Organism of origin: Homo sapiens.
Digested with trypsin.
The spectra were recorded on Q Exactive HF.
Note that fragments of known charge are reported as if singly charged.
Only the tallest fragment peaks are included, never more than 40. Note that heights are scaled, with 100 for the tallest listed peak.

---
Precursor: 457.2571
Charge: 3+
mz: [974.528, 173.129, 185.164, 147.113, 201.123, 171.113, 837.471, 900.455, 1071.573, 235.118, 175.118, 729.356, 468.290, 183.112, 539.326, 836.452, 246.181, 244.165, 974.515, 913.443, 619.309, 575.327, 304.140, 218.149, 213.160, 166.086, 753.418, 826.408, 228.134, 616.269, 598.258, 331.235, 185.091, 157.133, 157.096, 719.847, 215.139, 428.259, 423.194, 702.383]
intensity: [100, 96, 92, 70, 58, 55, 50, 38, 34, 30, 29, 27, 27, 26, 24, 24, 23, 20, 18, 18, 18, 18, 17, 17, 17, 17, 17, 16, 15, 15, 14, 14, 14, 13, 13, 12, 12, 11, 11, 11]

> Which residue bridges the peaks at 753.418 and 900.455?
Gap 147.037: methionine (M) with oxidation, residue mass 147.035.

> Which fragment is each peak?
m/z 147.113: y1+
m/z 171.113: b2+
m/z 201.123: y2-NH3+
m/z 218.149: y2+
m/z 331.235: y3+
m/z 423.194: internal DVAH
m/z 468.290: y4+
m/z 539.326: y5+
m/z 753.418: y7+
m/z 900.455: y8+

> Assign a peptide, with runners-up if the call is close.
VAVTVM[+15.9949]DVAHLAK - very high, 99%